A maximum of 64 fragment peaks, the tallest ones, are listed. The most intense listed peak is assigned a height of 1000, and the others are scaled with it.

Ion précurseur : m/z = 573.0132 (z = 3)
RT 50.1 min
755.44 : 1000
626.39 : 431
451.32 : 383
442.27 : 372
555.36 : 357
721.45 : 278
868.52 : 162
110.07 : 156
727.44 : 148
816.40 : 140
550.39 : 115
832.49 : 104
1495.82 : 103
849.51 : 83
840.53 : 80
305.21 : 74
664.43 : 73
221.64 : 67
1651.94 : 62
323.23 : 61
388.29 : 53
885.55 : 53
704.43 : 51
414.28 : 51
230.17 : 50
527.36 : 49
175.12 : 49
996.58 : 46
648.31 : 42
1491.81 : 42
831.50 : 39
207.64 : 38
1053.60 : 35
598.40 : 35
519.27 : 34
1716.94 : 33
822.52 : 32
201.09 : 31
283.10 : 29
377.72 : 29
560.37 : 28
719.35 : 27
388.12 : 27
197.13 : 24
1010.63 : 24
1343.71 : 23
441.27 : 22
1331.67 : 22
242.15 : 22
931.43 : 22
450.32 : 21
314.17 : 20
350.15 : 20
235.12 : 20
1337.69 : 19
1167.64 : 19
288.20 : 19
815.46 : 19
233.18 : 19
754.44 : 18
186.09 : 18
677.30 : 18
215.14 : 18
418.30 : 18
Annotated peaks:
| m/z | ion |
|---|---|
| 110.07 | imm H |
| 186.09 | internal-QG |
| 201.09 | internal-AE |
| 221.64 | b1++ |
| 242.15 | internal-IQ |
| 305.21 | whole tag |
| 314.17 | internal-LAE |
| 414.28 | a1 |
| 442.27 | b1 |
| 451.32 | y1 |
| 527.36 | a2 |
| 550.39 | y2 |
| 555.36 | b2 |
| 598.40 | a3 |
| 626.39 | b3 |
| 664.43 | y3 |
| 704.43 | y4-NH3 |
| 721.45 | y4 |
| 727.44 | a4 |
| 755.44 | b4 |
| 832.49 | y5-NH3 |
| 840.53 | a5 |
| 849.51 | y5 |
| 868.52 | b5 |
| 996.58 | b6 |
| 1053.60 | b7 |
| 1167.64 | b8 |
Assignment: [TMTpro]-HLAEIQGNVK[TMTpro]
Reliability: 99%
Modifications: a TMTpro tag on the N-terminus and a TMTpro tag on K10 | Elemental formula: C64[13C]14H131N17[15N]4O21 | Mass error: -0.1 ppm | Matched intensity: 76% | Bonds covered: 9 of 9 | Protein's organism: Rattus norvegicus | Order taken from the database: none

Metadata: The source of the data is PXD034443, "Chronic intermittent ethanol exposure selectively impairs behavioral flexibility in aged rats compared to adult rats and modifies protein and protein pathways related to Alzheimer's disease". Species: Rattus norvegicus. Recorded for this sample: material: hippocampus; time: young adult (8 weeks old at start); tmt mix: ethanol gavage and water gavage rats; fraction: 5. Enzyme: trypsin. Recorded on Q Exactive HF.